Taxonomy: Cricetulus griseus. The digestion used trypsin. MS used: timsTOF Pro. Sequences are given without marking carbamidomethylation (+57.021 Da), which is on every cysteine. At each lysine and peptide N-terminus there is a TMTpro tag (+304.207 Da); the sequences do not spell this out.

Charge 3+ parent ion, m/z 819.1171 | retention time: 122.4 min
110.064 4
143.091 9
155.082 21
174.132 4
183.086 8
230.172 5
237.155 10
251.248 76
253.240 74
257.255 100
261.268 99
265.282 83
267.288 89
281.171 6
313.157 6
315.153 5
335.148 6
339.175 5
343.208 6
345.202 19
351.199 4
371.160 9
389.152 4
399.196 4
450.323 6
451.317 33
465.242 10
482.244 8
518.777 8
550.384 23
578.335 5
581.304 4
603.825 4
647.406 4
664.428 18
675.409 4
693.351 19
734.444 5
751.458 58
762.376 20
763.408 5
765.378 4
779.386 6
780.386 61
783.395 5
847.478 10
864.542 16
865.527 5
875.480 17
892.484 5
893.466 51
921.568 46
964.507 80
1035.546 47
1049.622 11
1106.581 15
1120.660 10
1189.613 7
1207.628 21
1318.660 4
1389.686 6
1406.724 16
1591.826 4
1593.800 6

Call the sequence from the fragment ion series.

Neutral mass 2454.329 Da (precursor m/z 819.1171, 3+).

y ladder from the C-terminus, baseline water + proton = 19.018:
y1 451.317: +432.299 = K(+304.21)
y2 550.384: +99.067 = V
y3 664.428: +114.044 = N
y4 751.458: +87.030 = S
y5 864.542: +113.084 = L/I
y6 921.568: +57.026 = G
y7 1049.622: +128.054 = Q
y8 1120.660: +71.038 = A
Taking the last y ion from MH+ leaves 1334.68 = a gap (residues unknown)

The b series is read from the N-terminus and starts from a proton (1.007):
b1 465.242: +464.235 = C(+57.02) with the terminal +304.21
b2 578.335: +113.093 = L/I
b3 693.351: +115.016 = D
b4 780.386: +87.035 = S
b5 893.466: +113.080 = L/I
b6 964.507: +71.041 = A
b7 1035.546: +71.039 = A
b8 1106.581: +71.035 = A
b9 1207.628: +101.047 = T
b11 1406.724: +199.096 = tentatively A + Q, order unknown

Across the two ladders, b 1207.628 to the complement of y 1120.660: 128.06 = Q

The matched peptide reads CLDSIAAATQAQGLSNVK and has a calculated mass of 2454.340 Da. These steps cannot tell L from I.

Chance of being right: 0.99
Identified fragments:
ion	m/z
y1	451.32
b1	465.24
y2	550.38
b2	578.34
y3-17	647.41
y3	664.43
b3	693.35
y4-17	734.44
y4	751.46
b4-18	762.38
b4	780.39
y5	864.54
b5	893.47
y6	921.57
b6	964.51
b7	1035.55
y7	1049.62
b8	1106.58
y8	1120.66
b9-18	1189.61
b9	1207.63
b10-17	1318.66
b11-17	1389.69
b11	1406.72
b13	1591.83